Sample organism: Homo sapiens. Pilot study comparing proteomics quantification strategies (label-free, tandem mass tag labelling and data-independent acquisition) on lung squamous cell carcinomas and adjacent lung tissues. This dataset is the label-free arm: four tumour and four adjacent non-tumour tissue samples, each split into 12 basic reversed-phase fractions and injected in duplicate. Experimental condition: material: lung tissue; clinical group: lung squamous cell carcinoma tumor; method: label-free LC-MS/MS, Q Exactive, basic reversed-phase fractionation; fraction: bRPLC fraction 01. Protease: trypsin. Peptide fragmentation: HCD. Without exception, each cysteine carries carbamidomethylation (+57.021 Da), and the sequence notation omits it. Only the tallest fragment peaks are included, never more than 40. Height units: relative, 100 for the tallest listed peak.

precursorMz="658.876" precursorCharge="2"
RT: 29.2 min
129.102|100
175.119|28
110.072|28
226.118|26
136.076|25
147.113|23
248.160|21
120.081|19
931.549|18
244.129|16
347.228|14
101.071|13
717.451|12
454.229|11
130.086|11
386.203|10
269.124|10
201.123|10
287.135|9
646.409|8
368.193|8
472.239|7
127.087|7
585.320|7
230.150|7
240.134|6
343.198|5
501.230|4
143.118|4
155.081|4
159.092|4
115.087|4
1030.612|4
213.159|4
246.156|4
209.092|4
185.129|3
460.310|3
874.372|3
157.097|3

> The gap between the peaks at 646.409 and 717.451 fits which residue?
The gap is 71.042, which matches alanine (A), residue mass 71.037.

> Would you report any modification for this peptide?
Yep: carbamylation on the N-terminus.

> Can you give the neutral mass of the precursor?
1315.737 Da. Working: subtract the proton mass 1.00728 from the m/z, then multiply by 2.

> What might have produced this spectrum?
(carb)-DKVDVASVIVTK (0.99)

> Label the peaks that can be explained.
* 129.10 = y1-H2O
* 130.09 = y1-NH3
* 147.11 = y1
* 230.15 = y2-H2O
* 248.16 = y2
* 269.12 = b2-H2O
* 287.14 = b2
* 343.20 = int(KVD)
* 347.23 = y3
* 368.19 = b3-H2O
* 386.20 = b3
* 460.31 = y4
* 501.23 = b4
* 646.41 = y6
* 717.45 = y7
* 931.55 = y9
* 1030.61 = y10

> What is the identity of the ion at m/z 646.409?
It is y6 at m/z 646.409: the last 6 residues (SVIVTK), charge 1+.